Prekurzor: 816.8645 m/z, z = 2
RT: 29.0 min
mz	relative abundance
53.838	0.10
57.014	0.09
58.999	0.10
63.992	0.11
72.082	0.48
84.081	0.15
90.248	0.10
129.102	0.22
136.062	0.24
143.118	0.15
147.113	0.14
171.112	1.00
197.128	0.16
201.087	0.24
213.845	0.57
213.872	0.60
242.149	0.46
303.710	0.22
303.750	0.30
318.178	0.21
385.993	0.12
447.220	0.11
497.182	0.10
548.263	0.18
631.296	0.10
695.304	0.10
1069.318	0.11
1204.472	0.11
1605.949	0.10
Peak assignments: 147.113: y1 +K, 318.178: y3 +GN, 447.220: y4 +E, 548.263: y5 +T, 695.304: y6 +M(ox), 171.112: b2 +VA, 242.149: b3 +A, 129.102: y1-18, 143.118: a2, 201.087: int AE, 72.082: imm(V), 84.081: imm(K-17)
Best candidate: VAAEGM(ox)TYVM(ox)TEGNK
Assignment confidence: 99%
Modified residues: oxidation on M6 and oxidation on M10 | Chemical formula: C67H109N17O26S2 | Calculated mass: 1631.7171 Da | Mass error: -1.6 ppm | Source protein: Elongation factor Ts (tsf, A0A3F3GZQ5) | Measured neutral mass: 1631.714 Da | Order taken from the database: V1-A2, E4-V9, G13-N14

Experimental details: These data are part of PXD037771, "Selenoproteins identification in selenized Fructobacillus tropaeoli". This sample is of Fructobacillus tropaeoli origin. Sample conditions: strain: CRL 2034; material: cell-free extract; medium: MRSf; time: 24 h growth; extract: size-exclusion chromatography selenium peak fraction, trypsin digest. Enzyme used for proteolysis: trypsin. Instrument: Q Exactive HF; fragmentation: HCD.